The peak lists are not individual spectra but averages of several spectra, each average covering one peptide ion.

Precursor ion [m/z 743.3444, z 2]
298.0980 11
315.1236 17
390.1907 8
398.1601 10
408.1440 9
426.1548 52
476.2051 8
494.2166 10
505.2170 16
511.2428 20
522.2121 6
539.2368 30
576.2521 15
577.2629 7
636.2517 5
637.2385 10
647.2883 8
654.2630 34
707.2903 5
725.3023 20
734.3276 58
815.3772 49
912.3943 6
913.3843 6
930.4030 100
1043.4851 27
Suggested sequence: QGEQIDAPAADENK, 99%
PTMs: none
Elemental formula: C60H96N18O26
Backbone bonds with an ion: 8 of 13
Residues whose order the peaks leave open: Q1-E3, A7-P8, E12-K14
Fragment assignments:
- 298.0980: b3-NH3
- 315.1236: b3
- 390.1907: y3
- 426.1548: b4-NH3
- 505.2170: y4
- 539.2368: b5-NH3
- 576.2521: y5
- 577.2629: y11-H2O++
- 647.2883: y6
- 654.2630: b6-NH3
- 725.3023: b7-NH3
- 734.3276: precursor-H2O++
- 815.3772: y8
- 912.3943: y9-H2O
- 913.3843: y9-NH3
- 930.4030: y9
- 1043.4851: y10

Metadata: Sample origin: Zea mays. Fragmentation type: CID.